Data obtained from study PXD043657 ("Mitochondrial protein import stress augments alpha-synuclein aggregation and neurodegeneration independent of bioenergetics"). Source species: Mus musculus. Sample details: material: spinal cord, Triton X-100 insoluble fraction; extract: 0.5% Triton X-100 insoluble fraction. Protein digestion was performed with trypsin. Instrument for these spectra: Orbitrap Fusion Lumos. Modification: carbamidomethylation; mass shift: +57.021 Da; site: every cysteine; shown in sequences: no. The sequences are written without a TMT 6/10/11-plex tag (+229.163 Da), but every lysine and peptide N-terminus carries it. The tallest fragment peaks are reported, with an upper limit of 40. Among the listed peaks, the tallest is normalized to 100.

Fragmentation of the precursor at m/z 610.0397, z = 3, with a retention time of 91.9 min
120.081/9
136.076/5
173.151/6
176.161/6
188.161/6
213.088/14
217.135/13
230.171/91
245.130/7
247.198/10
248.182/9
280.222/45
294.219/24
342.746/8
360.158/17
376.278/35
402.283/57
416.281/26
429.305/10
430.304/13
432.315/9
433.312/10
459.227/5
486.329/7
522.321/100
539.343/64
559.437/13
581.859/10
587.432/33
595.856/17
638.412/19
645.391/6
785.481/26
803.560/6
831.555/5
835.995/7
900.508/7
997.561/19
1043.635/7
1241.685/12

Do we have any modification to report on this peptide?
No reportable modification.

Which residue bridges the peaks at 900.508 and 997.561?
The gap equals 97.053 and corresponds to proline (P), which has a residue mass of 97.053.

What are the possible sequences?
KPFPDFVYK
Conf.: confident
Other candidates: none in contention

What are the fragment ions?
{"522.321": "b5++", "230.171": "tag ion", "539.343": "y2", "376.278": "y1", "587.432": "b1", "416.281": "b3++", "785.481": "y4", "294.219": "b1++", "997.561": "y6", "638.412": "y3", "360.158": "internal FPD", "595.856": "b6++", "213.088": "internal PD", "559.437": "a1", "217.135": "internal PF-CO", "1241.685": "y8", "120.081": "immonium F", "342.746": "b2++", "1043.635": "b5", "900.508": "y5", "245.130": "internal PF", "803.560": "a3", "645.391": "b7++", "136.076": "immonium Y", "459.227": "internal PDFV", "831.555": "b3"}

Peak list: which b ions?
b1, b2, b3, b5, b6 and b7.

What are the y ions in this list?
y1, y2, y3, y4, y5, y6 and y8.

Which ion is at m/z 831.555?
The ion b3 accounts for m/z 831.555: the first 3 residues (KPF), charge 1+.

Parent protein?
Dihydropyrimidinase-related protein 2 (Dpysl2, O08553), residues 472 to 480.